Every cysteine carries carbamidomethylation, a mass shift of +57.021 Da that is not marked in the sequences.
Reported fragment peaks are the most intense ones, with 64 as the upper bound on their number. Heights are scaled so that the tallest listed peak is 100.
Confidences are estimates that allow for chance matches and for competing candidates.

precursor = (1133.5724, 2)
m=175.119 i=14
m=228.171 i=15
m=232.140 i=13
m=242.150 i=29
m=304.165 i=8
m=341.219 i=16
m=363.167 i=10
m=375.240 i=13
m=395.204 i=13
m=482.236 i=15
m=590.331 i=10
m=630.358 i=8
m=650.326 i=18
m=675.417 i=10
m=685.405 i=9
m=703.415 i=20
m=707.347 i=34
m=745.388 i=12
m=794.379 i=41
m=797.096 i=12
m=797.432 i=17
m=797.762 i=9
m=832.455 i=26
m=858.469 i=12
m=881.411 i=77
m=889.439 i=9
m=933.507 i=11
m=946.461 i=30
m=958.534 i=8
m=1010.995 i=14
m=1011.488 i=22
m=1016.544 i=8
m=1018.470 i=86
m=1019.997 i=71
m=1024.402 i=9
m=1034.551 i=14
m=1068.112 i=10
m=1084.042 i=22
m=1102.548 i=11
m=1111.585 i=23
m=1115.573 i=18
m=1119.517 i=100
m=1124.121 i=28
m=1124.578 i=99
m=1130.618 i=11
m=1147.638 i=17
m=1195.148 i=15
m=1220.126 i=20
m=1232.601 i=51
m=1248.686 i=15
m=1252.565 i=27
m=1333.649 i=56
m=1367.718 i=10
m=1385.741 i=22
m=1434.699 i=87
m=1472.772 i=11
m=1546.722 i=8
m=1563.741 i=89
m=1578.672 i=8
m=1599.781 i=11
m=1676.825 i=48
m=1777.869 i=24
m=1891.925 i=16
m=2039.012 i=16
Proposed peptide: VKFNTLETTLTHSSGPASYGR
Confidence: firm
Modifications: none
Chemical formula: C99H156N28O33
Monoisotopic mass: 2265.1390 Da
Error: -3.8 ppm
Explained intensity: 79%
Bonds covered: 19 of 20
Precursor neutral mass: 2265.130 Da
Peak identities: y1 175.119; b2 228.171; y2 232.140; int. FNT 363.167; b3 375.240; y3 395.204; y4 482.236; b5 590.331; y6 650.326; a6 675.417; b6-18 685.405; b6 703.415; y7 707.347; y8 794.379; b7 832.455; y9 881.411; y17^2+ 889.439; b8 933.507; y18^2+ 946.461; y19-18^2+ 1010.995; y19-17^2+ 1011.488; b9-18 1016.544; y10 1018.470; y19^2+ 1019.997; b9 1034.551; y20^2+ 1084.042; y11 1119.517; precursor-18^2+ 1124.578; b10-17 1130.618; b10 1147.638; y12 1232.601; b11 1248.686; y13 1333.649; b12 1385.741; y14 1434.699; b13 1472.772; y15-17 1546.722; y15 1563.741; y16 1676.825; y17 1777.869; y18 1891.925

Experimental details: The biological material was derived from Arabidopsis thaliana. The protease used was trypsin. These are HCD spectra acquired on Q Exactive HF.